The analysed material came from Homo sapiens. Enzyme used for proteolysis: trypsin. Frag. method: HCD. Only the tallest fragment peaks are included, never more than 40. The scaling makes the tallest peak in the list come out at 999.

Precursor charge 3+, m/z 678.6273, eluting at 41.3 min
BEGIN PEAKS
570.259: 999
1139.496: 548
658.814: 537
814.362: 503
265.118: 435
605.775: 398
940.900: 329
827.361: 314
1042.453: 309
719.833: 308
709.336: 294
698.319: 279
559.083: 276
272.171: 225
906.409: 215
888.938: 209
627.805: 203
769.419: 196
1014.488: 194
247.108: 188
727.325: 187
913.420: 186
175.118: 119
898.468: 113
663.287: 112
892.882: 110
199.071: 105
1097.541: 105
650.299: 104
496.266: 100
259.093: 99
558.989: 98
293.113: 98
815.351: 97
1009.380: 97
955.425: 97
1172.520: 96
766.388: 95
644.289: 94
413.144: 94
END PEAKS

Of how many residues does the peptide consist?
Peptide length = 18 residues.

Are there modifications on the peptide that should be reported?
Yes. What should be reported: deamidation on N7.

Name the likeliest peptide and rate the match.
EYSSELN(deam)APSQESDSHPR - high

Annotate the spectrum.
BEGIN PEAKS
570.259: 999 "y(10) 2+"
1139.496: 548 "y(10)"
658.814: 537 "unassigned"
814.362: 503 "unassigned"
265.118: 435 "a(2)"
605.775: 398 "y(11) 2+"
940.900: 329 "unassigned"
827.361: 314 "y(7)"
1042.453: 309 "y(9)"
719.833: 308 "y(13) 2+"
709.336: 294 "unassigned"
698.319: 279 "y(6)"
559.083: 276 "unassigned"
272.171: 225 "y(2)"
906.409: 215 "unassigned"
888.938: 209 "unassigned"
627.805: 203 "unassigned"
769.419: 196 "unassigned"
1014.488: 194 "unassigned"
247.108: 188 "unassigned"
727.325: 187 "unassigned"
913.420: 186 "unassigned"
175.118: 119 "y(1)"
898.468: 113 "unassigned"
663.287: 112 "y(12) 2+"
892.882: 110 "unassigned"
199.071: 105 "unassigned"
1097.541: 105 "unassigned"
650.299: 104 "unassigned"
496.266: 100 "y(4)"
259.093: 99 "unassigned"
558.989: 98 "unassigned"
293.113: 98 "b(2)"
815.351: 97 "unassigned"
1009.380: 97 "unassigned"
955.425: 97 "y(8)"
1172.520: 96 "unassigned"
766.388: 95 "unassigned"
644.289: 94 "unassigned"
413.144: 94 "unassigned"
END PEAKS